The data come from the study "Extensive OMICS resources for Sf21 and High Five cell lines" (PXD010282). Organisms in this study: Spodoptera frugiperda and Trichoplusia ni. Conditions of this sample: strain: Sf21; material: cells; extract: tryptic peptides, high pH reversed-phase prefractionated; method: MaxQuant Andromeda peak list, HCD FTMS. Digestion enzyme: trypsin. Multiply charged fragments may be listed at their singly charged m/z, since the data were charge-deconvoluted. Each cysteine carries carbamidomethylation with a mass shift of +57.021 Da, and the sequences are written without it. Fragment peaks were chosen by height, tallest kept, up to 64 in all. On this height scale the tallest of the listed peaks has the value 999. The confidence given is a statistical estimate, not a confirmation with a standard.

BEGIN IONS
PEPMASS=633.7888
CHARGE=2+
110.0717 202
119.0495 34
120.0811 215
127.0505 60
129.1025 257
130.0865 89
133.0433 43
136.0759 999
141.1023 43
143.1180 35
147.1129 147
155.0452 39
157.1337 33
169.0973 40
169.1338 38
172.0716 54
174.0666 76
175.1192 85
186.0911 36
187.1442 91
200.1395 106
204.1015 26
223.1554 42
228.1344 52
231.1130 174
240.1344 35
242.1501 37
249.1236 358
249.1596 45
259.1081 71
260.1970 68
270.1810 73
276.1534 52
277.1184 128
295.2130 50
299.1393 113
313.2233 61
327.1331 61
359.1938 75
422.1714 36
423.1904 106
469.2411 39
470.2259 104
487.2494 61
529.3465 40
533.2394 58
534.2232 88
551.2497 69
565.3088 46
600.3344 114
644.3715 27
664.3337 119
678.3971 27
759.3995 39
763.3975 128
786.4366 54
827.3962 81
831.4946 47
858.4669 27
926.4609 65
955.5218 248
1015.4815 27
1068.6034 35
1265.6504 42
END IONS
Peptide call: EFYYIQM[Oxidation]EK (0.99)
Modifications: oxidation on M7; Matched intensity: 59%; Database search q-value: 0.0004; Observed mass: 1265.563 Da; Residues whose order the peaks leave open: E1-F2
Explained peaks:
120.0811	immonium F
129.1025	y1-H2O+
130.0865	y1-NH3+
136.0759	immonium Y
147.1129	y1+
242.1501	internal IQ
249.1236	a2+
259.1081	b2-H2O+
276.1534	y2+
277.1184	b2+
299.1393	internal YY-CO
327.1331	internal YY
359.1938	y3-CH4SO+
422.1714	b3-H2O+
423.1904	y3+
487.2494	y4-CH4SO+
533.2394	y4-H2O+
534.2232	y4-NH3+
551.2497	y4+
600.3344	y5-CH4SO+
664.3337	y5+
763.3975	y6-CH4SO+
827.3962	y6+
926.4609	y7-CH4SO+